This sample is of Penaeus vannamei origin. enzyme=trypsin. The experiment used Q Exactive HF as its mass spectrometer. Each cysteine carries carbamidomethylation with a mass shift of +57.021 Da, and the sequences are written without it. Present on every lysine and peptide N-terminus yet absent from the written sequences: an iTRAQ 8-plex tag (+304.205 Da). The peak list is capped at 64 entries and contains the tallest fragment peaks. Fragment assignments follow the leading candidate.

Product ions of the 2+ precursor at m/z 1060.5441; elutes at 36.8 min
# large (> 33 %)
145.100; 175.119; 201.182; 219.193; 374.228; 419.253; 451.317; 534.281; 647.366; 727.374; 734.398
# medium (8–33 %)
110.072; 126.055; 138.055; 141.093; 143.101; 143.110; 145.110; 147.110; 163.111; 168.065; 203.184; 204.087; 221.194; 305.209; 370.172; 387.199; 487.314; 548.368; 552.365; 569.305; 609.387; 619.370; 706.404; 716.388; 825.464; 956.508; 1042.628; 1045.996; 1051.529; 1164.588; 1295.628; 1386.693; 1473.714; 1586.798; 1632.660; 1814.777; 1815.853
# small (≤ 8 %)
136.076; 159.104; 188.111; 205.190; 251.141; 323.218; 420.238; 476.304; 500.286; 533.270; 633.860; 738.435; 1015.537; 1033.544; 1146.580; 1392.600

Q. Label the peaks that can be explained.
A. 419.253 [b(1)]; 451.317 [y(1)]; 534.281 [b(2)]; 552.365 [y(2)]; 609.387 [y(3)]; 619.370 [a(3)]; 647.366 [b(3)]; 706.404 [a(4)]; 716.388 [b(4)-18]; 734.398 [b(4)]; 738.435 [y(4)]; 825.464 [y(5)]; 956.508 [y(6)]; 1015.537 [b(7)-18]; 1033.544 [b(7)]; 1051.529 [parent-18^2+]; 1146.580 [b(8)-18]; 1164.588 [b(8)]; 1295.628 [b(9)]; 1386.693 [y(10)]; 1473.714 [y(11)]; 1586.798 [y(12)]

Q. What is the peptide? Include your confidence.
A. NDLSPTTMMSEGTK
Estimated probability: 99%

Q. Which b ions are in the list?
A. b1, b2, b3, b4, b7, b8 and b9.